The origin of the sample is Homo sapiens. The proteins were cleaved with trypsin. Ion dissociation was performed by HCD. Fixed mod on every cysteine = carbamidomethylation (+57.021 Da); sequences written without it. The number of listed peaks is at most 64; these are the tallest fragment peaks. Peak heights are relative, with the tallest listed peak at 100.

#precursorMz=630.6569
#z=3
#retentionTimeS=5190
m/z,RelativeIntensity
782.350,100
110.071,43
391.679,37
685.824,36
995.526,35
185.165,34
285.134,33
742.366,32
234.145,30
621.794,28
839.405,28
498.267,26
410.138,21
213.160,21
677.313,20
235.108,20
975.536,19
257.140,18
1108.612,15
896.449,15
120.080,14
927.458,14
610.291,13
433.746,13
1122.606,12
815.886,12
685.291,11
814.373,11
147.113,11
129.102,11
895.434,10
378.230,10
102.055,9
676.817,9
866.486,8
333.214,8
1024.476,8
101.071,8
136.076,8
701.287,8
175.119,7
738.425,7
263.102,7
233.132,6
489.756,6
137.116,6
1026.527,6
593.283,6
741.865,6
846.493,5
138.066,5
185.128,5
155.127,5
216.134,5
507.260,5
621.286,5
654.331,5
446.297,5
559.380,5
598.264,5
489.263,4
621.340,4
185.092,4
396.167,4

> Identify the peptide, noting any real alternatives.
#1 VLSRPNAQELPSMYQ[Deamidated]R 0.99

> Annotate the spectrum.
Imm-Q = 101.071; Imm-E = 102.055; Imm-Y = 136.076; y1 = 175.119; internal-PS = 185.092; a2 = 185.165; b2 = 213.160; y6 2+ = 391.679; b8 2+ = 433.746; b9-H2O 2+ = 489.263; b9-NH3 2+ = 489.756; b9 2+ = 498.267; y4 = 598.264; y5 = 685.291; b7 = 738.425; y6 = 782.350; y14 2+ = 839.405; b8 = 866.486; y7 = 895.434; b9 = 995.526; y8 = 1024.476; b10 = 1108.612

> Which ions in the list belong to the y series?
y1, y4, y5, y6, y7, y8 and y14.

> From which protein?
Prohibitin-2 (PHB2, Q99623), residues 108 to 123.

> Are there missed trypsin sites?
None present.